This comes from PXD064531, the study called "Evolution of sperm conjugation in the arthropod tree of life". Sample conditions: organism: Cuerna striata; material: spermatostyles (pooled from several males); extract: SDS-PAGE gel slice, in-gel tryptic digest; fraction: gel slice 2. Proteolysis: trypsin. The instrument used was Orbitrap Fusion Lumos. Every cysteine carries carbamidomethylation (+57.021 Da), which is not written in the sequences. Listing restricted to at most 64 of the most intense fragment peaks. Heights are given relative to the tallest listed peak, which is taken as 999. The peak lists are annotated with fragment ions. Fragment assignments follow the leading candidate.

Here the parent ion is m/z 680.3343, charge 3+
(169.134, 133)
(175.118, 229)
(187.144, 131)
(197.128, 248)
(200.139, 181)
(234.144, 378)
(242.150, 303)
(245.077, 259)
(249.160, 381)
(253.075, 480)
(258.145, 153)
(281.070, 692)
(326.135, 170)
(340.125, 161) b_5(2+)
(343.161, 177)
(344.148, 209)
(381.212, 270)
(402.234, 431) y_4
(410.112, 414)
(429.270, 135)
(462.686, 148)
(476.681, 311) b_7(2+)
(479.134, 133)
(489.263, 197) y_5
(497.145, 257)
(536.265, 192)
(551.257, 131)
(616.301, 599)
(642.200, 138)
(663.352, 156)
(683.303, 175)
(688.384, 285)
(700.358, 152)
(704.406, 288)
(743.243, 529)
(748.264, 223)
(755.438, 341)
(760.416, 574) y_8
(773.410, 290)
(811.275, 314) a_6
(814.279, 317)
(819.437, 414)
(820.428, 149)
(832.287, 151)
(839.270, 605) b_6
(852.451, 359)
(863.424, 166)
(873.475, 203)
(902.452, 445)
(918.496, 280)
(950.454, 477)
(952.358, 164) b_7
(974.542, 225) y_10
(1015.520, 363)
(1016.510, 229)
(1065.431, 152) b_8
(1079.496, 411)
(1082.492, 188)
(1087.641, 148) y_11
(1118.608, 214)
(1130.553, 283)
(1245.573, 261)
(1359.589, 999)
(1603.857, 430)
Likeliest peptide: HHCPM(+15.99)CLITLGTLSPGTK
Match confidence: 0.90
Calculated mass: 2037.9798 Da
Precursor error: +0.6 ppm
Explained intensity: 18%
Cleavages seen: 7 of 17
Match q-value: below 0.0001